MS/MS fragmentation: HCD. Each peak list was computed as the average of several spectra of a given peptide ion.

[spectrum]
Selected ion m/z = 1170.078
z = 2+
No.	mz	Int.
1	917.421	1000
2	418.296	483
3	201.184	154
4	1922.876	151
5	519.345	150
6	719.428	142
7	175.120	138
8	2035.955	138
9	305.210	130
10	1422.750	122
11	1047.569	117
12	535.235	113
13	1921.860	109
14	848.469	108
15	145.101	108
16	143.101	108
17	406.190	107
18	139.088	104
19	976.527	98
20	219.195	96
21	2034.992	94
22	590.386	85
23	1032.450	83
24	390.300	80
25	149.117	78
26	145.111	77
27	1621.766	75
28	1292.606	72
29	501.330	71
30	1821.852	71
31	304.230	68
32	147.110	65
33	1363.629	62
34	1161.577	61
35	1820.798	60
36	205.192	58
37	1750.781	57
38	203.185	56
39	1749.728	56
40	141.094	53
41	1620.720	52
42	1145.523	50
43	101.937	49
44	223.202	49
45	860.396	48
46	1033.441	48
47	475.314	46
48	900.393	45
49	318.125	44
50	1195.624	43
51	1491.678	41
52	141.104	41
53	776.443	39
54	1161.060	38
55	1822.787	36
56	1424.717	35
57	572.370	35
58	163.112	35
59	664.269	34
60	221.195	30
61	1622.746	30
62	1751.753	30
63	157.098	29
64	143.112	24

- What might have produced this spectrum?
  [iTRAQ8plex]-LTAEEQAFLDGPVEEAC[Carbamidomethyl]R - near certain, 99%

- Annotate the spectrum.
  175.120: y1 | 406.190: y3 | 535.235: y4 | 664.269: y5 | 860.396: y7 | 917.421: y8 | 1032.450: y9 | 1145.523: y10 | 1292.606: y11 | 1363.629: y12 | 1491.678: y13 | 1620.720: y14 | 1820.798: y16 | 1921.860: y17 | 418.296: b1 | 519.345: b2 | 590.386: b3 | 719.428: b4 | 848.469: b5 | 976.527: b6 | 1047.569: b7 | 1422.750: b10 | 318.125: y2-NH3 | 900.393: y8-NH3 | 501.330: b2-H2O | 572.370: b3-H2O | 390.300: a1 | 1161.060: prec-H2O++ | 1161.577: prec-NH3++ | 305.210: intact tag | 1033.441: y9 M+1 | 1922.876: y17 M+1

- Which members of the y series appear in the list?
  y1, y3, y4, y5, y7, y8, y9, y10, y11, y12, y13, y14, y16 and y17.

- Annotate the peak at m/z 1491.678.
  For m/z 1491.678, the assignment is y13: the last 13 residues (QAFLDGPVEEACR), charge 1+.

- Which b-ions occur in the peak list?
  b1, b2, b3, b4, b5, b6, b7 and b10.

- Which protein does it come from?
  Acyl-coenzyme A dehydrogenase (fadE, Q47146), residues 120 to 137.